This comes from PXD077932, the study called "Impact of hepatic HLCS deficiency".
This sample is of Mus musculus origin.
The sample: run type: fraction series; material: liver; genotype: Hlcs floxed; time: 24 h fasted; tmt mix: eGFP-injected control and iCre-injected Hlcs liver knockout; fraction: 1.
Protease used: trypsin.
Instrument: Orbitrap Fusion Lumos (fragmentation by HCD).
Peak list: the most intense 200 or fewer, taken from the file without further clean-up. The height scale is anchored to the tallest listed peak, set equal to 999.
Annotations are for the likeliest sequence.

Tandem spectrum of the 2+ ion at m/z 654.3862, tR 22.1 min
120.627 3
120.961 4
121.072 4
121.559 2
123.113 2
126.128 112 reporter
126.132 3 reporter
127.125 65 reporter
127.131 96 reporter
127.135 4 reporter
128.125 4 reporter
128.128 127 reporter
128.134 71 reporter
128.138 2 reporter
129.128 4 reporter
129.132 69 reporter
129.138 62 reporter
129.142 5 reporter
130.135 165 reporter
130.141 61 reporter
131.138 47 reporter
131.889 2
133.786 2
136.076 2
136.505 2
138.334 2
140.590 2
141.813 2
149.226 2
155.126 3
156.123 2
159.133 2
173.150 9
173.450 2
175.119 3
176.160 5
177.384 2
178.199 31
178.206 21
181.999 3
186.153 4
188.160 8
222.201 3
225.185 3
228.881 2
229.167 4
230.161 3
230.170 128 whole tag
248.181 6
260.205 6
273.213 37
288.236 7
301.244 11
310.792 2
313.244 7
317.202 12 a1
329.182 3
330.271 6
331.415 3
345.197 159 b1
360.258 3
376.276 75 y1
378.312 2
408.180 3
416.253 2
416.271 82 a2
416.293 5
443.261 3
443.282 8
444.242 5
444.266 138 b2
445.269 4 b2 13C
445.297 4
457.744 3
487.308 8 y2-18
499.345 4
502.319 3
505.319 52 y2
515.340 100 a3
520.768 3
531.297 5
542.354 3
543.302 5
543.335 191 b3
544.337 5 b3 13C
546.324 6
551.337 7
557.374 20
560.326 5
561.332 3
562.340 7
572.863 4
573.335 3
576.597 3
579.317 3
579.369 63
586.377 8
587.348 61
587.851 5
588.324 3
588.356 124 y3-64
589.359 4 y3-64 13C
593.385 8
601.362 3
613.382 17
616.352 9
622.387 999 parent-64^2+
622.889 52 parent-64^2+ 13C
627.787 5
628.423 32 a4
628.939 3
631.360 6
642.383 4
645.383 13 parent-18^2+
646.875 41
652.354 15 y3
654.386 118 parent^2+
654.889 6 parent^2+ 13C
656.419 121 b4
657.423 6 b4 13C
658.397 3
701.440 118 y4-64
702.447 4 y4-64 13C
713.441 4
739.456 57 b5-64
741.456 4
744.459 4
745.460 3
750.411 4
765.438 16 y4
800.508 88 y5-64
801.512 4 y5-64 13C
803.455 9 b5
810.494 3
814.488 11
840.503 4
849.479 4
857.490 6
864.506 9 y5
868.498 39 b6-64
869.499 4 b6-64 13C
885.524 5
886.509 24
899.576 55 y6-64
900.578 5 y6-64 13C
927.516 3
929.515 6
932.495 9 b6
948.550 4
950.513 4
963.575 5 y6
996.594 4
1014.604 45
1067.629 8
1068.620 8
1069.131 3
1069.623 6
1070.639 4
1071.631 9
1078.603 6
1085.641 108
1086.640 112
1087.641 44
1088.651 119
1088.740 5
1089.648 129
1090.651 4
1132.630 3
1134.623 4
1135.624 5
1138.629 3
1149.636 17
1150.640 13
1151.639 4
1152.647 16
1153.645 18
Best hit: [TMT6plex]-DVVLM[Oxidation]EK[TMT6plex] - almost certain
Calculated monoisotopic mass: 1306.7572 Da | Precursor mass error: +0.5 ppm | Matched intensity: 73% | Backbone bonds with an ion: 6 of 6 | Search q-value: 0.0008 | Order not shown by the fragments: none